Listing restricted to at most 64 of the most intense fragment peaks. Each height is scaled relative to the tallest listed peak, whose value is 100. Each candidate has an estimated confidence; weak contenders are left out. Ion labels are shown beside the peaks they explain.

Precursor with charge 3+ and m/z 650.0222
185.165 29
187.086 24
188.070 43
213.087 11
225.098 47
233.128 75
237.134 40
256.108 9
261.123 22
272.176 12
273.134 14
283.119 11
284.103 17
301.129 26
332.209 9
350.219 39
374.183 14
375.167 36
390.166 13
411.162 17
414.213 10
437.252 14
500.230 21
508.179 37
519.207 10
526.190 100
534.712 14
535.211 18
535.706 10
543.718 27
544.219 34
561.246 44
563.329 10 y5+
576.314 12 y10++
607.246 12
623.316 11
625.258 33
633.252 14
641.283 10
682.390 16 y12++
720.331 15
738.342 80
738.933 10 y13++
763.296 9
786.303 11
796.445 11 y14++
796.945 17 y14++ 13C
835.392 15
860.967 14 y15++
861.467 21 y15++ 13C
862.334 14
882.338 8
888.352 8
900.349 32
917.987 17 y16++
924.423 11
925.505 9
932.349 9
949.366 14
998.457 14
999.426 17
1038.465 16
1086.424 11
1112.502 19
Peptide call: LNEDIVIPIDQLAVFAR plus a sodium ion in place of a proton (+21.982 Da), site not determined
Assignment confidence: tentative
Measured neutral mass: 1947.045 Da

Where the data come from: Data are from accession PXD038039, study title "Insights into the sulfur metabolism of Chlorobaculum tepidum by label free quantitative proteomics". Sample organism: Chlorobaculum tepidum TLS. Sample details: material: whole cell lysate; time: 40 hours post incubation. Digest: trypsin. Precursor fragmentation: HCD.